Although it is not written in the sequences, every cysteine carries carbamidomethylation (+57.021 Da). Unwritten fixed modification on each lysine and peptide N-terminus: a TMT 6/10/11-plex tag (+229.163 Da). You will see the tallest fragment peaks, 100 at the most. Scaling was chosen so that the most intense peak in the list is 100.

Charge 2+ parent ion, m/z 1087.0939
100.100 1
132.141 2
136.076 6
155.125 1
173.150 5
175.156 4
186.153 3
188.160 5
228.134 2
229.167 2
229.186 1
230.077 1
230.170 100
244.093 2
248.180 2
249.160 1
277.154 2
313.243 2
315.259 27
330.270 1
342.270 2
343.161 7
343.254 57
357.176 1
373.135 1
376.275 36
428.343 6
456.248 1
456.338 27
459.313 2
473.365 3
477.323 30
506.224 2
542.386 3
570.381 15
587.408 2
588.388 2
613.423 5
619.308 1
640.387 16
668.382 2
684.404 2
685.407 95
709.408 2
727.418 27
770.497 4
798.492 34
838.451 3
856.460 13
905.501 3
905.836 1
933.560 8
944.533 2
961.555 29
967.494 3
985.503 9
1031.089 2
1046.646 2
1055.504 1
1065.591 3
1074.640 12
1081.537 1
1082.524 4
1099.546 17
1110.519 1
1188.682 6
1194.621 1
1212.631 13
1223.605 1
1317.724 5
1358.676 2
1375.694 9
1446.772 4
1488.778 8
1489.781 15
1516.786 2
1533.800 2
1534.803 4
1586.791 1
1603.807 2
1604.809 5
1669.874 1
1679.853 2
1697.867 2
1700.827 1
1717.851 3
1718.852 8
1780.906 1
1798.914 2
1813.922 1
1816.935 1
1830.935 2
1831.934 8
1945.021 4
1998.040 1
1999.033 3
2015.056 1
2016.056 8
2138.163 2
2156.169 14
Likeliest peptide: LLNDLYLNEESYTK
Reliability: 99%
Modified residues: only the fixed ones
Calculated monoisotopic mass: 2172.1720 Da
Precursor mass error: +0.6 ppm
Share of listed intensity explained: 82%
Neutral mass: 2172.173 Da
Order not fixed by the main ion series: none
Identified fragments:
376.275 → y1 +K
477.323 → y2 +T
640.387 → y3 +Y
727.418 → y4 +S
856.460 → y5 +E
985.503 → y6 +E
1099.546 → y7 +N
1212.631 → y8 +L
1375.694 → y9 +Y
1488.778 → y10 +L
1603.807 → y11 +D
1717.851 → y12 +N
1830.935 → y13 +L
343.254 → b1 +L
456.338 → b2 +L
570.381 → b3 +N
685.407 → b4 +D
798.492 → b5 +L
961.555 → b6 +Y
1074.640 → b7 +L
1188.682 → b8 +N
1317.724 → b9 +E
1446.772 → b10 +E
1533.800 → b11 +S
459.313 → y2-H2O
709.408 → y4-H2O
838.451 → y5-H2O
967.494 → y6-H2O
1081.537 → y7-H2O
1082.524 → y7-NH3
1194.621 → y8-H2O
1358.676 → y9-NH3
1586.791 → y11-NH3
1700.827 → y12-NH3
668.382 → b4-NH3
944.533 → b6-NH3
315.259 → a1
428.343 → a2
542.386 → a3
770.497 → a5
933.560 → a6
1046.646 → a7
228.134 → int LN
230.077 → int ND
244.093 → int NE
249.160 → int LY-CO
277.154 → int LY
343.161 → int LND
357.176 → int LNE
373.135 → int NEE
456.248 → int LNDL
506.224 → int NDLY
136.076 → immonium Y
230.170 → cleaved tag

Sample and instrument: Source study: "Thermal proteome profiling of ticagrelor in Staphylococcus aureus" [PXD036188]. This sample is of Staphylococcus aureus origin. The sample: tmt mix: ticagrelor doses and temperatures (2D thermal proteome profiling). Digestion enzyme: trypsin. Analysis was carried out on Q Exactive.